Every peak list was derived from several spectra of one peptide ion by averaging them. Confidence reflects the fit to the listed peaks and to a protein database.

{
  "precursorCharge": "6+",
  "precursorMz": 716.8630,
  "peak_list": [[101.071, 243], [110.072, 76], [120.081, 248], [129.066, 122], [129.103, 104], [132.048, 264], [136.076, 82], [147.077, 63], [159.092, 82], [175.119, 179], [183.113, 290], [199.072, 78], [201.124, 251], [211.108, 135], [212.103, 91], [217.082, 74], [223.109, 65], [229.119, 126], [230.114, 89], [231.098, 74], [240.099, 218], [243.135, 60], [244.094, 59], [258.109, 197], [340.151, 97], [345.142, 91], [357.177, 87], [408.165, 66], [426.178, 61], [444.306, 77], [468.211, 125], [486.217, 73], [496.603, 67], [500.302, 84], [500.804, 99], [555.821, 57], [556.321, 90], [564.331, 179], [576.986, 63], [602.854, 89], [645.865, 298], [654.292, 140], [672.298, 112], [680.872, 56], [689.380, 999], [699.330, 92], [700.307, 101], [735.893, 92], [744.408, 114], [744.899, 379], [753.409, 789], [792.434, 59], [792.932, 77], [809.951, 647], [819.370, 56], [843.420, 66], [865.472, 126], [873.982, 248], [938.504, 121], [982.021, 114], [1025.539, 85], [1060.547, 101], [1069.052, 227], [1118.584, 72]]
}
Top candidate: EVEQWFATQTEELNKQVVSSSEQLQSYQAEIIELRR, confident
Modified residues: none
Formula: C187H295N51O65
Calculated monoisotopic mass: 4295.1346 Da
Backbone bonds with an ion: 18 of 35
Ion assignments: 101.071 = imm Q, 120.081 = imm F, 136.076 = imm Y, 159.092 = imm W, 175.119 = y1, 199.072 = int(SE-18), 201.124 = a2, 211.108 = b2-18, 212.103 = int(TQ-18), 217.082 = int(SE), 229.119 = b2, 230.114 = int(TQ), 231.098 = int(TE), 240.099 = int(EQ-18), 243.135 = int(EL), 258.109 = int(EQ), 340.151 = b3-18, 345.142 = int(SEQ), 357.177 = int(VEQ), 444.306 = y3, 468.211 = b4-18, 486.217 = b4, 500.302 = y8^2, 500.804 = y8^2 isotope, 555.821 = y9-17^2, 556.321 = y4-17, 564.331 = y9^2, 645.865 = y10^2, 654.292 = b5-18, 672.298 = b5, 680.872 = y11-17^2, 689.380 = y11^2, 744.408 = y12-18^2, 744.899 = y12-17^2, 753.409 = y12^2, 809.951 = y13^2, 819.370 = b6, 865.472 = y14-17^2, 873.982 = y14^2, 938.504 = y15^2, 982.021 = y16^2, 1025.539 = y17^2, 1060.547 = y18-17^2, 1069.052 = y18^2, 1118.584 = y19^2

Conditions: The sample analysed here came from Homo sapiens. MS/MS fragmentation: HCD.